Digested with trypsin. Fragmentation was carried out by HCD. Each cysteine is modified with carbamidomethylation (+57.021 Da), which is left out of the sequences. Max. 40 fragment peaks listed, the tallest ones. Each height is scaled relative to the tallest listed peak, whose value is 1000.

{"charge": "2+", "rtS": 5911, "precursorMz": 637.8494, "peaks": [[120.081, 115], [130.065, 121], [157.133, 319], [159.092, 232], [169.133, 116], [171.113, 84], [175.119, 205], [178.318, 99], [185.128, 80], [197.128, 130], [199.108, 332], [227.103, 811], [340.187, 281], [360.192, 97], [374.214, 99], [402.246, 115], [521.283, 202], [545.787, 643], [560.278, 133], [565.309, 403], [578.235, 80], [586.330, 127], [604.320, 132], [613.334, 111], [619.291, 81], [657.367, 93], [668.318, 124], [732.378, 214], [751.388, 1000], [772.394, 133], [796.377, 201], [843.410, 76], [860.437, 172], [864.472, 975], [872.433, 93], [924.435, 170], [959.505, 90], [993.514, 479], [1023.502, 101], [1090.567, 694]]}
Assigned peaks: 175.119 -> y1 +R; 402.246 -> y3 +QV; 565.309 -> y4 +Y; 751.388 -> y5 +W; 864.472 -> y6 +I; 993.514 -> y7 +E; 1090.567 -> y8 +P; 545.787 -> y8++; 185.128 -> b2 +AI; 157.133 -> a2; 199.108 -> int PE-CO; 227.103 -> int PE; 340.187 -> int IPE; 159.092 -> imm. W
Best match: AIPEIWYQVR
Conf.: 98%
Mods: none
Elemental formula: C61H91N15O15
Precursor error: +1.8 ppm
Intensity explained: 67%
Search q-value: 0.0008
Stretches of unproven order: A1-I2, Q8-V9